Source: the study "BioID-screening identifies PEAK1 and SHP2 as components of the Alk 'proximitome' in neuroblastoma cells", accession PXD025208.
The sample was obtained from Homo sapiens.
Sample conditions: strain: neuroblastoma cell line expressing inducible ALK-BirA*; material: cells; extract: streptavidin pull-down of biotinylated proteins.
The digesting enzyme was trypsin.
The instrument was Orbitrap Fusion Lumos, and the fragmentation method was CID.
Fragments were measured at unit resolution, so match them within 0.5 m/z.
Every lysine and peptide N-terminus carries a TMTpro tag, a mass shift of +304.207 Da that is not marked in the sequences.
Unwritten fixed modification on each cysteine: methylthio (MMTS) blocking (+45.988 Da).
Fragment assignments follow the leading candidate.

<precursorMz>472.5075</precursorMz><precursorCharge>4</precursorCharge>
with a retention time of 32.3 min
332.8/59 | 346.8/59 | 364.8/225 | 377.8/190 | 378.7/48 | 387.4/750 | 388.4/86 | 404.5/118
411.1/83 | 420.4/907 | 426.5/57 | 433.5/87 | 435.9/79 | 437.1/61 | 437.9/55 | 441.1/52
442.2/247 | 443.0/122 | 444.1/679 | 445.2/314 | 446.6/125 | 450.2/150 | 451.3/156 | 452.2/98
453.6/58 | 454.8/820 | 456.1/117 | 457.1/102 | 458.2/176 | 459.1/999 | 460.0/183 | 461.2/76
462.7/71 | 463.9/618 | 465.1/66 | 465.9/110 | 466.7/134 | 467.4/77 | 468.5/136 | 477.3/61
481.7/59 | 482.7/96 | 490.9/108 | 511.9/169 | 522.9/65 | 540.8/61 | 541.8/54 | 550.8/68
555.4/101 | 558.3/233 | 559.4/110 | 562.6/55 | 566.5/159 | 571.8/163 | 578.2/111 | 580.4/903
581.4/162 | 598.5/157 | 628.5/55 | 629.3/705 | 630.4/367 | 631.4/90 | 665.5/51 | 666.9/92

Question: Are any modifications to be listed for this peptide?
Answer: None to report.

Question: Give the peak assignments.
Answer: 459.1 -> y3, 420.4 -> b8 3+, 580.4 -> b7 2+, 387.4 -> b7 3+, 629.3 -> y5, 444.1 -> b9 3+, 630.4 -> y5 M+1, 442.2 -> b1 or y3-NH3, 558.3 -> y4, 364.8 -> y6 2+, 460.0 -> y3 M+1, 511.9 -> b6 2+, 598.5 -> y10 2+, 559.4 -> y4 M+1, 555.4 -> b2, 666.9 -> y11 2+, 433.5 -> y7 2+, 540.8 -> y9 2+

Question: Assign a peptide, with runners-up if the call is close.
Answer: HLHDSQHVAVFHR (firm, 99%)

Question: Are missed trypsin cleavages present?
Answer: No.

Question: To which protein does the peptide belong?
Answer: Palmitoyl thioesterase CPT1C (CPT1C, Q8TCG5), residues 326 to 338.

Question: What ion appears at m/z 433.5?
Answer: m/z 433.5 = y7 2+; the last 7 residues (HVAVFHR), charge 2+.